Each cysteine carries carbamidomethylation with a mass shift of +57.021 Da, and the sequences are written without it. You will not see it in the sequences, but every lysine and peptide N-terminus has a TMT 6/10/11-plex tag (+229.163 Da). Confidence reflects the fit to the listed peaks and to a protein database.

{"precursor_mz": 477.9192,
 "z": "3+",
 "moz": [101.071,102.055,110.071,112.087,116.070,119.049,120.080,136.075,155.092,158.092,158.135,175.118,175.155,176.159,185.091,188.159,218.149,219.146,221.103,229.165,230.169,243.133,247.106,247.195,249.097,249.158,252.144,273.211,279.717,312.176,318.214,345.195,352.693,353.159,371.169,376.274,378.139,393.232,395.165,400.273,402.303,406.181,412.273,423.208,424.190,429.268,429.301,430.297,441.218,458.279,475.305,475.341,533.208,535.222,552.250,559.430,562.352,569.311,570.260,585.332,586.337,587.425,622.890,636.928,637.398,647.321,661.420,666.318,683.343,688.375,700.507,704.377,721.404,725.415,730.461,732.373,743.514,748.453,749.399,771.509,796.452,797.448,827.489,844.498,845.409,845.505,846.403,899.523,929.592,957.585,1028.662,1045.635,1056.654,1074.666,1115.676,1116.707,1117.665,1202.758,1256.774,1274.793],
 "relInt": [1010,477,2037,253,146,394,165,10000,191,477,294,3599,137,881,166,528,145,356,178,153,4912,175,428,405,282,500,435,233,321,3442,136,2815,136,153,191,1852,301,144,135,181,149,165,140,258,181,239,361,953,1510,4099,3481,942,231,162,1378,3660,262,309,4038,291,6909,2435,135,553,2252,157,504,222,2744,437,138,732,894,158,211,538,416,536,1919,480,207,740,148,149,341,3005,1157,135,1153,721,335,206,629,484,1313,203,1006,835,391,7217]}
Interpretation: DLQYLEEHR, probability 0.99
Elemental formula: C60[13C]4H99N16[15N]O20
Calculated mass: 1430.7357 Da
Backbone bonds with an ion: 8 of 8
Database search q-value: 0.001
Protein: RING-type E3 ubiquitin transferase (NEMVEDRAFT_v1g80332, A7RG36)
Residues the ladder does not order: none
Fragment annotation: {"Imm-Q": 101.071, "Imm-E": 102.055, "Imm-H": 110.071, "Imm-R-NH3": 112.087, "Imm-Y": 136.075, "y1-NH3": 158.092, "y1": 175.118, "intact tag": 230.169, "int. LE": 243.133, "y2": 312.176, "b1": 345.195, "y3-H2O": 423.208, "y3-NH3": 424.190, "y3": 441.218, "b2": 458.279, "y4-H2O": 552.250, "b3-NH3": 569.311, "y4": 570.260, "b3": 586.337, "y5-NH3": 666.318, "y5": 683.343, "a4": 721.404, "b4-NH3": 732.373, "b4": 749.399, "y6": 846.403}

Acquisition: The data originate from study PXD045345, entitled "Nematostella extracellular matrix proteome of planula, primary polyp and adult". Source organism: Nematostella vectensis. Conditions of this sample: material: decellularized mesoglea (extracellular matrix). Protein digestion was performed with trypsin. Instrument | Q Exactive.